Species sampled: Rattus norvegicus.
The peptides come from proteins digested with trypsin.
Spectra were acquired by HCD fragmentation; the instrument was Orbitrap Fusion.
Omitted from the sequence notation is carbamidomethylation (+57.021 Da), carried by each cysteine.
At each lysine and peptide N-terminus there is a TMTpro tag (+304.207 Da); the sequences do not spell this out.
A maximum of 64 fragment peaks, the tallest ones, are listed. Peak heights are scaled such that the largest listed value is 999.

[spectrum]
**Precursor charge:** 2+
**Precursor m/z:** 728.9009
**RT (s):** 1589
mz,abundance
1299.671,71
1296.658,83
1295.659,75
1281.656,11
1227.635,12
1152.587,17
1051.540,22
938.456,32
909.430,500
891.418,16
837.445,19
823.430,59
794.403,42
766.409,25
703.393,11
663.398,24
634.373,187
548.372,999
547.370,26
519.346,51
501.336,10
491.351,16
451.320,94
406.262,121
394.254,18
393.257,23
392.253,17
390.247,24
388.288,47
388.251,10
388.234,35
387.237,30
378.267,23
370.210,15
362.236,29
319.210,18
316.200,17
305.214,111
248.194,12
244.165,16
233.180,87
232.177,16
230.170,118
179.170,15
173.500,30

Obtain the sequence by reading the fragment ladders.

With a charge of 2+, the precursor at m/z 728.9009 amounts to 1455.787 Da as a neutral molecule.

y series, read from the C-terminus, starting from water plus a proton (19.018):
y1 451.320: +432.302 = K(+304.21)
y2 548.372: +97.052 = P
y3 663.398: +115.026 = D
y4 823.430: +160.032 = C(+57.02)
y5 938.456: +115.026 = D
y6 1051.540: +113.084 = L/I
Step from the last y ion to MH+: 405.25 = T with the terminal +304.21

b-ion series, N-terminus onward, starting at 1.007 (a proton):
b1 406.262: +405.255 = T with the terminal +304.21
b2 519.346: +113.084 = L/I
b3 634.373: +115.027 = D
b4 794.403: +160.030 = C(+57.02)
b5 909.430: +115.027 = D
Delta (MH+ - H2O - last b): 529.35 = maybe K(+304.21) + P; order not shown

The matching sequence is TLDCDPK, which has a calculated mass of 1455.789 Da. Note that the steps do not separate L from I.

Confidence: near certain
Marked peaks: 451.320 y1; 548.372 y2; 663.398 y3; 823.430 y4; 938.456 y5; 1051.540 y6; 406.262 b1; 519.346 b2; 634.373 b3; 794.403 b4; 909.430 b5; 501.336 b2-H2O; 891.418 b5-H2O; 378.267 a1; 491.351 a2; 766.409 a4; 305.214 cleaved tag